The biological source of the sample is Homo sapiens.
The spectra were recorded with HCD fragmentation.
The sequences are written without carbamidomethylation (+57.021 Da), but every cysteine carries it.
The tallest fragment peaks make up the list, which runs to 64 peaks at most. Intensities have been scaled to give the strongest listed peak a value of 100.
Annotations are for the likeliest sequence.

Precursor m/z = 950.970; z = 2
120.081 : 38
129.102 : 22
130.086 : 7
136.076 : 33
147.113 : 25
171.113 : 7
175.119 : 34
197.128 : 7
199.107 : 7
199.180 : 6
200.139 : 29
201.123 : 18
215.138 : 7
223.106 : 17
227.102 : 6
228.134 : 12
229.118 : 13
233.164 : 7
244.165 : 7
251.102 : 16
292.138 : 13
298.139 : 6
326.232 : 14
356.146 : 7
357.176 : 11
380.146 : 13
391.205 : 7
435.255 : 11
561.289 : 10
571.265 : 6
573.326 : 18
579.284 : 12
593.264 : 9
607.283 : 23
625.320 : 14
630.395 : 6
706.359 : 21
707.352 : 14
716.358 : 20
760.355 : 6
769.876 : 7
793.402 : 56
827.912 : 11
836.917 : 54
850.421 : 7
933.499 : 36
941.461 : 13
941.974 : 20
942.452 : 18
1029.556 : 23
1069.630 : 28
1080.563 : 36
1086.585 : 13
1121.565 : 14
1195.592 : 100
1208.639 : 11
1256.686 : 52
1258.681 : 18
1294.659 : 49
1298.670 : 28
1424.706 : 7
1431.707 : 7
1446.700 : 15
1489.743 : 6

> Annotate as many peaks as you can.
ion	m/z
Imm-F	120.08
y1	175.12
a2	201.12
b2	229.12
int. PGH	292.14
b3-H2O	298.14
int. PGHV	391.21
a6	579.28
b6	607.28
y6	630.40
b7	706.36
y13-H2O(2+)	707.35
y13(2+)	716.36
y15(2+)	793.40
y16-H2O(2+)	827.91
y16(2+)	836.92
y9	933.50
p-H2O(2+)	941.97
p-NH3(2+)	942.45
y10	1080.56
y11	1195.59
y12	1294.66
y13	1431.71

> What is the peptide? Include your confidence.
IDSPGHVDFSSEVTAALR, high, 99%

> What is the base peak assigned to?
m/z 1195.592 corresponds to y11, i.e. the last 11 residues (DFSSEVTAALR), charge 1+.

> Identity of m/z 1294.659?
The peak at m/z 1294.659 belongs to y12, i.e. the last 12 residues (VDFSSEVTAALR), charge 1+.

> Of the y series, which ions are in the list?
y1, y6, y9, y10, y11, y12, y13, y15 and y16.

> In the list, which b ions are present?
b2, b6 and b7.